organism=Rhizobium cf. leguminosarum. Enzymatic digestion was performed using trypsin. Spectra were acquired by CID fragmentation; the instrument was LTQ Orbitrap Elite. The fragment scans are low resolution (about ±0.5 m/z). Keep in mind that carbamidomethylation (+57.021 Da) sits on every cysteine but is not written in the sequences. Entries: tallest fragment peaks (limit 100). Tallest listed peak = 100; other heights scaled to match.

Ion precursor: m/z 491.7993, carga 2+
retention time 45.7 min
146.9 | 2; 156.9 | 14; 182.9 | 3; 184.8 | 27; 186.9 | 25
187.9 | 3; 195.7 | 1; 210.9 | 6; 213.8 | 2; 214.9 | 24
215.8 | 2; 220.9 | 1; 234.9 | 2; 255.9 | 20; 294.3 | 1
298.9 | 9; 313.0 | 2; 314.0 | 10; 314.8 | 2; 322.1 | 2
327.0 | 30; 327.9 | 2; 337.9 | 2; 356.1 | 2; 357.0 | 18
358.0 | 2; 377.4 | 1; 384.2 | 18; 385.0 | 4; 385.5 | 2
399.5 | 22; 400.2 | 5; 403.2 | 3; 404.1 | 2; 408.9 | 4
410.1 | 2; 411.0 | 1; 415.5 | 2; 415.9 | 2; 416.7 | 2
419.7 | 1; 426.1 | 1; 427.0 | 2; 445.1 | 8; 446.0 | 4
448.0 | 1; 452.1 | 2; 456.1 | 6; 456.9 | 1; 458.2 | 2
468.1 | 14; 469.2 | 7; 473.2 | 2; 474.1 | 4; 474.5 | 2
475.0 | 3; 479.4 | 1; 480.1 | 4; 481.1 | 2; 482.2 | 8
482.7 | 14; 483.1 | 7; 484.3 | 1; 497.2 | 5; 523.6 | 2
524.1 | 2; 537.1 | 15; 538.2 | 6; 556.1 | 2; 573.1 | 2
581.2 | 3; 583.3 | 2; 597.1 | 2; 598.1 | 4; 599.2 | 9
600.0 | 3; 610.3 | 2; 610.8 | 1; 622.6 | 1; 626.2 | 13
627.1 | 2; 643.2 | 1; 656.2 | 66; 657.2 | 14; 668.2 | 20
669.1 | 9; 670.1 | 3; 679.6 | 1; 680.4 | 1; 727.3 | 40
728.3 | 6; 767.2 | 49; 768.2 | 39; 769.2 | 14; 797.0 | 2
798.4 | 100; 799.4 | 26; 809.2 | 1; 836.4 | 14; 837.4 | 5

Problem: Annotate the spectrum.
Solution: y3 357.0, y5 599.2, y6 656.2, y7 727.3, y8 798.4, y8++ 399.5, y9++ 456.1, b2 184.8, b3 255.9, b4 327.0, b5 384.2, b6 497.2, b7 626.2, b9 836.4, y4-H2O 468.1, y5-H2O 581.2, a2 156.9, parent-H2O++ 482.7, y3 13C 358.0, y5 13C 600.0, b7 13C 627.1, y6 13C 657.2, y7 13C 728.3, y8 13C 799.4, b9 13C 837.4

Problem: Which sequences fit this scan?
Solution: ALAAGLEPIK
Certainty: 0.99
Runners-up: -

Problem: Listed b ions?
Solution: b2, b3, b4, b5, b6, b7 and b9.